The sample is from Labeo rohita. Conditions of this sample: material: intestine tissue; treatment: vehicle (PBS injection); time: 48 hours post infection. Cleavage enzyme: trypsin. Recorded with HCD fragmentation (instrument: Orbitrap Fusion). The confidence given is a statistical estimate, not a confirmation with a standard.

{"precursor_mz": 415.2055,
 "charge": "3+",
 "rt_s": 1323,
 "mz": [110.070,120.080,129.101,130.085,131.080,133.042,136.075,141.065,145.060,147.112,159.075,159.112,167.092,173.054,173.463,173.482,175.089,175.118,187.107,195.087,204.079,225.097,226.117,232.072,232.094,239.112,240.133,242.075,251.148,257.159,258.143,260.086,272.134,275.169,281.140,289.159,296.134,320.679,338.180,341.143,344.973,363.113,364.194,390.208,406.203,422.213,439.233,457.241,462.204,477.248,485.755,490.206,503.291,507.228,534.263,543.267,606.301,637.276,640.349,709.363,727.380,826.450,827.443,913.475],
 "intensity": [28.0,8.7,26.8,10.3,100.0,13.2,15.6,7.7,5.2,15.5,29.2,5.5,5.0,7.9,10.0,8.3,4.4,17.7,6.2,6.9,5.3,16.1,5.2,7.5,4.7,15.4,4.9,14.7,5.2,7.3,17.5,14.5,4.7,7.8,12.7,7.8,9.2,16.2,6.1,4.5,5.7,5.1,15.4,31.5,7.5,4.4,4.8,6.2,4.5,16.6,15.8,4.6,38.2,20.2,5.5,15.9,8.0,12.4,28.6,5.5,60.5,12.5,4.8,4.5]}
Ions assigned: 175.118 -> y1 +R | 289.159 -> y2 +N | 390.208 -> y3 +T | 503.291 -> y4 +I | 640.349 -> y5 +H | 320.679 -> y5^2+ | 727.380 -> y6 +S | 364.194 -> y6^2+ | 826.450 -> y7 +V | 913.475 -> y8 +S | 457.241 -> y8^2+ | 485.755 -> y9^2+ +G | 543.267 -> y10^2+ +D | 159.075 -> b2 +SA | 272.134 -> y2-NH3 | 709.363 -> y6-H2O | 534.263 -> y10-H2O^2+ | 141.065 -> b2-H2O | 131.080 -> a2 | 145.060 -> int GS | 159.112 -> int SV-CO | 173.054 -> int DG | 187.107 -> int SV | 225.097 -> int SH | 242.075 -> int DGS-H2O | 251.148 -> int HI | 260.086 -> int DGS | 338.180 -> int SHI | 110.070 -> immonium H
Candidate: SADGSVSHITNR (firm)
Modifications: none
Chemical formula: C49H82N18O20
Mass error: -0.5 ppm
Share of listed intensity explained: 62%
Bonds covered: 10 of 11
Protein match: Smoothelin isoform X1 (ROHU_017647, A0A498NBN5)
Protein's organism: Labeo rohita
Residues the ladder does not order: S1-A2
Looks chimeric with: THGPNVC[Carbamidomethyl]AMQK/3 at m/z 414.86, with 147.112 -> y1 | 239.112 -> b2 | 275.169 -> y2 | 296.134 -> b3 | 477.248 -> y4 | 507.228 -> b5 | 637.276 -> y5